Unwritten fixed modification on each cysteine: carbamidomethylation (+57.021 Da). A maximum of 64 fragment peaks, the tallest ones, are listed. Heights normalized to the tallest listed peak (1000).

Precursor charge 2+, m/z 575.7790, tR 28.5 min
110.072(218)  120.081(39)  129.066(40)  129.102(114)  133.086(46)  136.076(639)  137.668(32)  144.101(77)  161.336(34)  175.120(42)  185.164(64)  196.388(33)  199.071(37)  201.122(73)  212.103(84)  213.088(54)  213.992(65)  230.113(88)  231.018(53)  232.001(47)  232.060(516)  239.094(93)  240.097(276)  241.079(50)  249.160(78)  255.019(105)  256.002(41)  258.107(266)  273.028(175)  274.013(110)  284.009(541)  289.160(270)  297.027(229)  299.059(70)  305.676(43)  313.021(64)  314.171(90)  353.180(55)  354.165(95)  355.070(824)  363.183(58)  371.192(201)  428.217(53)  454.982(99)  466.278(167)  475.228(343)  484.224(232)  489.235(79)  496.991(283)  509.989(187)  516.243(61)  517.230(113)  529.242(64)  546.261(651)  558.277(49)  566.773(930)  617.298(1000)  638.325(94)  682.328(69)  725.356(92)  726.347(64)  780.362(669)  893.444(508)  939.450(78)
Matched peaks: 175.120 (y1 +R), 289.160 (y2 +N), 475.228 (y4 +GE), 546.261 (y5 +A), 617.298 (y6 +A), 780.362 (y7 +Y), 893.444 (y8 +L), 258.107 (b2 +QE), 371.192 (b3 +L), 240.097 (b2-H2O), 241.079 (b2-NH3), 353.180 (b3-H2O), 354.165 (b3-NH3), 516.243 (b4-H2O), 517.230 (b4-NH3), 230.113 (a2), 566.773 (precursor-H2O²⁺), 129.066 (int. AG), 136.076 (immonium Y)
Suggested sequence: QELYAAGENR - 0.99
Chemical formula: C48H75N15O18 | Theoretical neutral mass: 1149.5415 Da | Mass error: +1.7 ppm | Share of listed intensity explained: 52% | Cleavages seen: 7 of 9 | From protein: Annexin A11 (ANXA11, P50995) | Measured neutral mass: 1149.543 Da | Order taken from the database: Q1-E2, G7-E8

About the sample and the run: The material is from Homo sapiens. Ions fragmented via HCD.